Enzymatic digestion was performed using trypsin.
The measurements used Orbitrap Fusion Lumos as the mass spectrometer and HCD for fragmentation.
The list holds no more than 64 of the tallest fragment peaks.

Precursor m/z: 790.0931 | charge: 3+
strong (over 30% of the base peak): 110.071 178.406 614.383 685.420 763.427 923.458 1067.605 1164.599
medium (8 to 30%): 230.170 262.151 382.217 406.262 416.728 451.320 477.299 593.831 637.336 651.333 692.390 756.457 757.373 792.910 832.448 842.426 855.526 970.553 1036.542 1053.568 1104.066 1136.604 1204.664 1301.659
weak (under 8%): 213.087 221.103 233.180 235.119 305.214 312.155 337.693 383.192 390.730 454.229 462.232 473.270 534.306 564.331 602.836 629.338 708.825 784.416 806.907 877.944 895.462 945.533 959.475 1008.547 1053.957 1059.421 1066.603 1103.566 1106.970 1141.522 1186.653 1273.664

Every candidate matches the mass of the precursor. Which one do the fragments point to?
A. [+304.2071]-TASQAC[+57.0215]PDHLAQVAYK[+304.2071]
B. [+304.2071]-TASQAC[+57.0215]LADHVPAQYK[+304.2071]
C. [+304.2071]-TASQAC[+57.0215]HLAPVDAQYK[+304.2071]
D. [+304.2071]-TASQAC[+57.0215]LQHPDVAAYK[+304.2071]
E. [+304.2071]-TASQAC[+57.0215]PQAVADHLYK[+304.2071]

It is D, [+304.2071]-TASQAC[+57.0215]LQHPDVAAYK[+304.2071].

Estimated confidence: 0.99
Peak labels:
m/z 1067.605: y7
m/z 1164.599: b8
m/z 110.071: imm H
m/z 923.458: b6
m/z 763.427: b5
m/z 614.383: y2
m/z 685.420: y3
m/z 1036.542: b7
m/z 756.457: y4
m/z 451.320: y1
m/z 757.373: b11^2
m/z 651.333: b9^2
m/z 692.390: b4
m/z 855.526: y5
m/z 593.831: y8-H2O^2
m/z 970.553: y6
m/z 1204.664: y8
m/z 477.299: b2
m/z 842.426: b13^2
m/z 1301.659: b9
m/z 1136.604: a8
m/z 406.262: b1
m/z 806.907: b12^2
m/z 213.087: int(PD)
m/z 602.836: y8^2
m/z 877.944: b14^2
m/z 784.416: precursor-NH3^3
m/z 564.331: b3
m/z 305.214: tag ion
m/z 312.155: int(PDV)
m/z 895.462: a6
m/z 235.119: int(HP)
m/z 1008.547: a7
m/z 1273.664: a9
m/z 534.306: y7^2
m/z 1186.653: y8-H2O
m/z 959.475: b15^2
m/z 383.192: int(PDVA)
m/z 454.229: int(PDVAA)